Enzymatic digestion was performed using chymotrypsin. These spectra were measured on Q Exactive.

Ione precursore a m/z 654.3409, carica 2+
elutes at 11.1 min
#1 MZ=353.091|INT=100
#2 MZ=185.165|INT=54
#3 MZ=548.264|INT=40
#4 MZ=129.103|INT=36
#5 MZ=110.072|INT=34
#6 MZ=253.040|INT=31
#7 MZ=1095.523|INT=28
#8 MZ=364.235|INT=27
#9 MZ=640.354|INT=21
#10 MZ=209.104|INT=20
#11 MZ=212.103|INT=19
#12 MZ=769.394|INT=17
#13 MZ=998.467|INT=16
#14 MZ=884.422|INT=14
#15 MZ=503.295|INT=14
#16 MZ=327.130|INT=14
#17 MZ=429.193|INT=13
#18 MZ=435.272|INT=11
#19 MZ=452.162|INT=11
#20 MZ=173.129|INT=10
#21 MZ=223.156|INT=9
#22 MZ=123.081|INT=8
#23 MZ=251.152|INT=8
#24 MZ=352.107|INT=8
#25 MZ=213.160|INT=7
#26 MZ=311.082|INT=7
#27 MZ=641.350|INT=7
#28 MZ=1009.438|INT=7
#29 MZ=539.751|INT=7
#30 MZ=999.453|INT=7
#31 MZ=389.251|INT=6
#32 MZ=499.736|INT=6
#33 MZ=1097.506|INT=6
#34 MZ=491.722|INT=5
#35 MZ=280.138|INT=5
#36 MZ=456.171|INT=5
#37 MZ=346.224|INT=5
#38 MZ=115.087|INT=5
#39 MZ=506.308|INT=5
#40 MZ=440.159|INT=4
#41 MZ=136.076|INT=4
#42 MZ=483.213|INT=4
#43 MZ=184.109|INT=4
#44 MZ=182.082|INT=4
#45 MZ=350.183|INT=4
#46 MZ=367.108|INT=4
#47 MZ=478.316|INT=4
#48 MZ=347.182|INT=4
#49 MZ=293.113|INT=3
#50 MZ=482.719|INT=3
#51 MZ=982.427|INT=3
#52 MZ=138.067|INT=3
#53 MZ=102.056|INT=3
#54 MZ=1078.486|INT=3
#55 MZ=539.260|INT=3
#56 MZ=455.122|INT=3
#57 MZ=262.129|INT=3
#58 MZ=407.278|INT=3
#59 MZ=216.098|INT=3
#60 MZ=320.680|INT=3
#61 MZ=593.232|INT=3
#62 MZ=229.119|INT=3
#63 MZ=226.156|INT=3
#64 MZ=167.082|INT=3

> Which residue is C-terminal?
That is leucine or isoleucine (L/I).

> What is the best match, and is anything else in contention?
1) VLPNDEHNRTL [99%]

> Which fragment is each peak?
102.06: immonium E, 110.07: immonium H, 185.17: a2, 213.16: b2, 320.68: y5(2+), 327.13: PND internal, 389.25: y3, 456.17: PNDE internal, 499.74: y8(2+), 503.30: y4, 539.26: y9-H2O(2+), 539.75: y9-NH3(2+), 548.26: y9(2+), 593.23: PNDEH internal, 640.35: y5, 769.39: y6, 884.42: y7, 998.47: y8, 1078.49: y9-NH3, 1095.52: y9

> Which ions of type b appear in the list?
b2.

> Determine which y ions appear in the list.
y3, y4, y5, y6, y7, y8 and y9.

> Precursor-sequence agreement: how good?
We calculate m/z 654.3388, so the error is +3.3 ppm.